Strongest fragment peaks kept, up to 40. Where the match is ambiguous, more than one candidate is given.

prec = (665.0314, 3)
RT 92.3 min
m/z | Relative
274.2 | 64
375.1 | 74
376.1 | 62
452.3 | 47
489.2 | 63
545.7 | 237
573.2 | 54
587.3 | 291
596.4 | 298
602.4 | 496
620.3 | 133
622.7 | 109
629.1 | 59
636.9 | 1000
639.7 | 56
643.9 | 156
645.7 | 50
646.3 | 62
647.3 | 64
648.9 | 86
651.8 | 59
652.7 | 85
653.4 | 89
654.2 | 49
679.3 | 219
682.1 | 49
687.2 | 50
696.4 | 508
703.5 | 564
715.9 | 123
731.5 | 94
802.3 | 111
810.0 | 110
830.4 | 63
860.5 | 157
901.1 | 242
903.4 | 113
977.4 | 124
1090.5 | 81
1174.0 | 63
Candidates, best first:
1. [TMT6plex]-ALADDDFLTVTGK[Acetyl]TVR (prob. 0.99)
PTMs: a TMT 6/10/11-plex tag on the N-terminus and acetylation on K13
Share of listed intensity explained: 75%
Cleavages seen: 9 of 15
Fragment annotation: 274.2: y2, 375.1: y3, 452.3: y8++, 545.7: b8++, 587.3: b9-H2O++, 596.4: b9++, 602.4: y5, 636.9: b10-H2O++, 639.7: y11++, 645.7: b10++, 696.4: b11++, 703.5: y6, 715.9: b12-H2O++, 802.3: y7, 810.0: b13++, 830.4: b6, 860.5: b14++, 901.1: b15-H2O++, 903.4: y8, 977.4: b7, 1090.5: b8

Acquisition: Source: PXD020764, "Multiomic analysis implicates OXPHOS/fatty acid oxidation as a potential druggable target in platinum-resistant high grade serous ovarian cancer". The sample was obtained from Homo sapiens. Cell lysates digested, acetyl-lysine peptides enriched with an antibody, TMT-10plex labelled with a pooled bridge channel, analysed by LC-MS/MS on an Orbitrap Fusion. Sample details: material: cells; health: high grade serous ovarian cancer; extract: acetyl-lysine peptide enrichment (acetylome); multiplexed conditions: cell line pairs (platinum-sensitive and resistant), carboplatin 8 h, 24 h or vehicle, plus bridge channel. The digestion used trypsin. The fragmentation method was CID, and the measurements were made on Orbitrap Fusion. The fragment scans are low resolution (about ±0.5 m/z).